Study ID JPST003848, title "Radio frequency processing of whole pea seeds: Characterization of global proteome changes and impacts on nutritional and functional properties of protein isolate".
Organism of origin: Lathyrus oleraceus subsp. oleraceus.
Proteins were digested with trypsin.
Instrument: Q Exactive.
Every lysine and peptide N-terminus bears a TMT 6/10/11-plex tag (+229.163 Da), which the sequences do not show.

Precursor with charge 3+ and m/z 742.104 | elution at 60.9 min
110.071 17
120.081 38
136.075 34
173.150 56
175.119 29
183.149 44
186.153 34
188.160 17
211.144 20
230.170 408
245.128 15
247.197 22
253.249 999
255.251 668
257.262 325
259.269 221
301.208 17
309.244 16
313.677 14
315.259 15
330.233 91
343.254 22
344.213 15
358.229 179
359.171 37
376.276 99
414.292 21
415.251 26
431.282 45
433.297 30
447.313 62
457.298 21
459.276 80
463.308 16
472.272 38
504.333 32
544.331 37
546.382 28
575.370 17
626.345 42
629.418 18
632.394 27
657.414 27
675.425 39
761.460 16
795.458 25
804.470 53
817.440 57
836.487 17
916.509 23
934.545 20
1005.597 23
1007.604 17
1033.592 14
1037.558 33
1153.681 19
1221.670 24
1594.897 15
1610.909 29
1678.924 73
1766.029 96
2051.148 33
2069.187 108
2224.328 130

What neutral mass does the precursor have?
From (m/z − 1.00728) × 3 we get 2223.290 Da.

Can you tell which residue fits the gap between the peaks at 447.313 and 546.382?
Gap: 99.069 | Match: valine (V) | Residue mass: 99.068

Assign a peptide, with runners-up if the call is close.
QTPFNVFKEEVAK (firm)

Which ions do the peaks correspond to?
ion	m/z
F immonium	120.081
cleaved tag	230.170
a1	330.233
b1	358.229
PFN internal	359.171
y1	376.276
a2	431.282
y2	447.313
b2	459.276
y3	546.382
y4-H2O	657.414
y4	675.425
y9^2	761.460
y5	804.470
b5	817.440
b6	916.509
b10	1678.924
y11	1766.029

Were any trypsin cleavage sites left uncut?
The count is 1, after K8.

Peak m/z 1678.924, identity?
Ion: b10. m/z: 1678.924. Corresponds to the first 10 residues (QTPFNVFKEE), charge 1+.